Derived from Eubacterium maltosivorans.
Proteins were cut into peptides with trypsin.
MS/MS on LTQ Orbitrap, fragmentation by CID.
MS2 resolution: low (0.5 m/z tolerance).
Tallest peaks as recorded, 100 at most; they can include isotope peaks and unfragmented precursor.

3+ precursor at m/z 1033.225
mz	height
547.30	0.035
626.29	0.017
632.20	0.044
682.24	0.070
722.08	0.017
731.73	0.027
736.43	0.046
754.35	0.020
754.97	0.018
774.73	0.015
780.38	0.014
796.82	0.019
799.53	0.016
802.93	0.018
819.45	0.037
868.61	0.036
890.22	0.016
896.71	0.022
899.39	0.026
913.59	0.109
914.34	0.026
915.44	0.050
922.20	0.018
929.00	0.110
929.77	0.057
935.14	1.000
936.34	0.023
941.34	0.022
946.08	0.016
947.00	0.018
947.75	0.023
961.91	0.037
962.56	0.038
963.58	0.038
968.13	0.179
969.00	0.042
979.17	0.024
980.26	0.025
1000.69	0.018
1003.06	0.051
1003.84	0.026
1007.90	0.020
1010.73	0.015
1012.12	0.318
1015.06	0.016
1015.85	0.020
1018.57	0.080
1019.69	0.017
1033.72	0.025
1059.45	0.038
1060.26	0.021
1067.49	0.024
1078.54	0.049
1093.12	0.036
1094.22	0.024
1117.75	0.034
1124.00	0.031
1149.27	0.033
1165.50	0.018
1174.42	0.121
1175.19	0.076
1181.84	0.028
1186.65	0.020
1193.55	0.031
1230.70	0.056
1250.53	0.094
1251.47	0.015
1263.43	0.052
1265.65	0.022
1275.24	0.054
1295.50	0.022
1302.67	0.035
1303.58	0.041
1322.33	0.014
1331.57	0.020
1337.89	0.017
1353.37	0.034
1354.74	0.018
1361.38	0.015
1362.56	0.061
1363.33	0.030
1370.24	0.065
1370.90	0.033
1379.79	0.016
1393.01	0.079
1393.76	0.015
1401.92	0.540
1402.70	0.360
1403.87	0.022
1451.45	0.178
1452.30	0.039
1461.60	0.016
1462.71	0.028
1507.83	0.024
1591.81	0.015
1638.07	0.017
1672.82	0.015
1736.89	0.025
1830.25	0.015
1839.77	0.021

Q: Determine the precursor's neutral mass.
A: Applying (m/z − 1.00728) × 3 yields 3096.653 Da.

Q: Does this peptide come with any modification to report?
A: Yes - oxidation on M28.

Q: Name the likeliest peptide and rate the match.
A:
#1 VPVPTGSLTQLVAVVEGTVTADQVNEAM[Oxidation]KK 99%

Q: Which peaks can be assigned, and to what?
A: y6 (736.43); y9 (1078.54); y11 (1250.53); y14 (1507.83); y16++ (868.61); y19++ (1003.06); y22++ (1174.42); y23++ (1230.70); y25++ (1302.67); y26++ (1353.37); y27++ (1401.92); y27+++ (935.14); y28++ (1451.45); y28+++ (968.13); y12-H2O (1331.57); y27-H2O+++ (929.00); b10-H2O (962.56); y11 iso1 (1251.47)

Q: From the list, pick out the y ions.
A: y6, y9, y11, y14, y16, y19, y22, y23, y25, y26, y27 and y28.

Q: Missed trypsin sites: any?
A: The count is 1, after K29.

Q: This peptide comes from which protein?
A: Glyceraldehyde-3-phosphate dehydrogenase (gap, A0A4P9CD46), residues 237 to 266.